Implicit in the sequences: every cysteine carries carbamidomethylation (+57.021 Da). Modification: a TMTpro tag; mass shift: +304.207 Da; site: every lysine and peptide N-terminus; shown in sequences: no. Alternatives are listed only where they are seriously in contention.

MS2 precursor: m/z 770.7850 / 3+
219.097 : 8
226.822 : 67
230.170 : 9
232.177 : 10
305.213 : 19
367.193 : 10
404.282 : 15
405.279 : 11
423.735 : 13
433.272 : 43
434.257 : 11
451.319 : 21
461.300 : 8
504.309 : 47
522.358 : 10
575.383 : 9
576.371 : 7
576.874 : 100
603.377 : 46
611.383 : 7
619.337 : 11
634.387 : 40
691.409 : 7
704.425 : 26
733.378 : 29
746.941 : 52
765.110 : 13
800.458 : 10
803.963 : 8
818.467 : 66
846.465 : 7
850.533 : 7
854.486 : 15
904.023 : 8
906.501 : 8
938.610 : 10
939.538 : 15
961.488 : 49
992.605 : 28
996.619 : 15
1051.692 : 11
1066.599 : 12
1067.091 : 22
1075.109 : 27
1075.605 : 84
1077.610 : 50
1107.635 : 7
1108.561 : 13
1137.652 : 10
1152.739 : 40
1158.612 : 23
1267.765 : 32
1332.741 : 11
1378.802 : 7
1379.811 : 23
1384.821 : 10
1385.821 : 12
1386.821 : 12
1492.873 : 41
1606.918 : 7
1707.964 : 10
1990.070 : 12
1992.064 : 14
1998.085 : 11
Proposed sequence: QAVTNPQN(+0.98)TLFAIKR
Posterior probability: 99%
PTMs: deamidation on N8
Calculated monoisotopic mass: 2309.3353 Da
Precursor error: -0.9 ppm
Bonds covered: 9 of 14
Observed mass: 2309.333 Da
Order not fixed by the main ion series: P6-Q7, F11-R15
Fragment assignments:
y7(2+): 576.87
b5: 818.47
y10(2+): 746.94
b2: 504.31
b3: 603.38
b1: 433.27
y10: 1492.87
y7: 1152.74
y8(2+): 634.39
y8: 1267.77
b4: 704.43
b8: 1158.61
cleaved tag: 305.21
y12(2+): 854.49
y14(2+): 939.54
parent-NH3(3+): 765.11
y6: 1051.69
a1: 405.28
y12: 1707.96
b5-H2O: 800.46
y5: 938.61
a3: 575.38
y11(2+): 803.96
y13(2+): 904.02
y11: 1606.92
y9-NH3: 1378.80

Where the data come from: Protease: trypsin. Run on Orbitrap Fusion Lumos.